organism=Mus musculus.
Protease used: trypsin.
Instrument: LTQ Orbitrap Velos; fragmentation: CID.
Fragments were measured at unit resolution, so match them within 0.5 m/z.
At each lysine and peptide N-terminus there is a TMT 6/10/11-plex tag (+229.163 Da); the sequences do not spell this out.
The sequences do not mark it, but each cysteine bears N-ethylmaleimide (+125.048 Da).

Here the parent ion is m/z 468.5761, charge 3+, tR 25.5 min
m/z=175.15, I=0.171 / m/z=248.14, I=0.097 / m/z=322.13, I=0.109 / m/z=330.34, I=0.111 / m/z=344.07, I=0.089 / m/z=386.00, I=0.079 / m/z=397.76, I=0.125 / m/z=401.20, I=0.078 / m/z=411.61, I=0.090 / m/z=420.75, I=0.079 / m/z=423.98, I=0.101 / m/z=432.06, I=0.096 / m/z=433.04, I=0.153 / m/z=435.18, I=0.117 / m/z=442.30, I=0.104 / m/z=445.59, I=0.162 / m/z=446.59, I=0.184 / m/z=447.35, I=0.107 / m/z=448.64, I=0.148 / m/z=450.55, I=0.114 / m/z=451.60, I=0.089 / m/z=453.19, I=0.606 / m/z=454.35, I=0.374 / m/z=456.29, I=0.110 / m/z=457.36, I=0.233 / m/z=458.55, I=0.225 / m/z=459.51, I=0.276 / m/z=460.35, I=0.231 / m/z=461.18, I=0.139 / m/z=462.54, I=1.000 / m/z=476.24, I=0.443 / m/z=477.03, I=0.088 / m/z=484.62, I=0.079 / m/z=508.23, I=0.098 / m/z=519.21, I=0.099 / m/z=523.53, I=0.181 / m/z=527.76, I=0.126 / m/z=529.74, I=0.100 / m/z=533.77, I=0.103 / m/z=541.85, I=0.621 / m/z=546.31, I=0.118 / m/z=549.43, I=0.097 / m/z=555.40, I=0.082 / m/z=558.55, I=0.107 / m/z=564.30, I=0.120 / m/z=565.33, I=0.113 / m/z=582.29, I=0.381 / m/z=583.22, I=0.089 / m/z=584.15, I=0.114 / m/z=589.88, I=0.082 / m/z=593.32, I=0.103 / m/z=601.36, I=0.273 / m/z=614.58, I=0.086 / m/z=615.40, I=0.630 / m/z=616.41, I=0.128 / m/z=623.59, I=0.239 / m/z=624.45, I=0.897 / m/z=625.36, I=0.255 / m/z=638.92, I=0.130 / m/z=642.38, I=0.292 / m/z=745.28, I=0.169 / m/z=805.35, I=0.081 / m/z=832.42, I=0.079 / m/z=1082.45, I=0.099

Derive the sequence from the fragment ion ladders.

Precursor: m/z 468.5761; charge: 3+; neutral mass: 1402.706 Da.

y ladder, read from the C-terminal end, beginning with water plus a proton (19.018):
y1 175.15: +156.13 = R
y2 322.13: +146.98 = F
y3 453.19: +131.06 = M
y4 582.29: +129.10 = E
y5 745.28: +162.99 = Y
y6 832.42: +87.14 = S
From the last y ion to the intact peptide (MH+): 571.29 = a gap, perhaps C(+125.05) + N, or R + W, after taking off the terminal +229.16

The b series is read from the N-terminus and starts from a proton (1.007):
b1 386.00: +384.99 = R with the terminal +229.16
b(n) 1082.45: +696.45 = unidentified residues
How far from the last b ion to MH+ minus water? 303.25 = a gap, perhaps F + R, or M(+15.99) + R

Between the cleavages of b 386.00 and y 832.42, by the precursor mass: 186.30 = W

Match: RWSYEMFR, calculated mass 1402.702 Da.

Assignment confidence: 0.99
What each peak is: 175.15 y1; 322.13 y2; 330.34 b3^2+; 386.00 b1; 411.61 b4^2+; 435.18 y3-H2O; 453.19 y3; 462.54 precursor-H2O^3+; 476.24 b5^2+; 541.85 b6^2+; 555.40 b2-NH3; 582.29 y4; 583.22 y4 isotope; 615.40 b7^2+; 642.38 b3-NH3; 745.28 y5; 832.42 y6; 1082.45 b6